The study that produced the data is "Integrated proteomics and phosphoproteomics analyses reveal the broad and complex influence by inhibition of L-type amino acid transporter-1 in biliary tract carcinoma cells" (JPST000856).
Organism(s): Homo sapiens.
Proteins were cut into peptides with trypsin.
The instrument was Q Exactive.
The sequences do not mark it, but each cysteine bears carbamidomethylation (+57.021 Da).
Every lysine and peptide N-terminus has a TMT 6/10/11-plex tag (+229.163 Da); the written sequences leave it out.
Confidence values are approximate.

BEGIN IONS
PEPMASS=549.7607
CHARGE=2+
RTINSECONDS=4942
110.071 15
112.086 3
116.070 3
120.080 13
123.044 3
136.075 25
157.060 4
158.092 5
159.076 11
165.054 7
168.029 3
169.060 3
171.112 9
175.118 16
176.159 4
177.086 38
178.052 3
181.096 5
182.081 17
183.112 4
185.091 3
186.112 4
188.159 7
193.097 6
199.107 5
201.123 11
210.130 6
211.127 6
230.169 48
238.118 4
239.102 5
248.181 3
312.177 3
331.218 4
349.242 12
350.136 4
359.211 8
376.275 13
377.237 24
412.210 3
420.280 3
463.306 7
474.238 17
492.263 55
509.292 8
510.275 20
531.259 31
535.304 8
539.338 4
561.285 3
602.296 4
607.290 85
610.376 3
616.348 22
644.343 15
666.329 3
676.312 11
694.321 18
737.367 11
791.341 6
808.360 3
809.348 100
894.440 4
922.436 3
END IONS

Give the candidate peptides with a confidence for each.
FDN(deam)SDLSA - 0.99

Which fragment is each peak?
177.09  y2
377.24  b1
492.26  b2
607.29  b3
694.32  b4
809.35  b5
922.44  b6
159.08  y2-H2O
676.31  b4-H2O
791.34  b5-H2O
349.24  a1
666.33  a4
894.44  a6
183.11  int. LS-H2O
201.12  int. LS
120.08  imm F
230.17  intact tag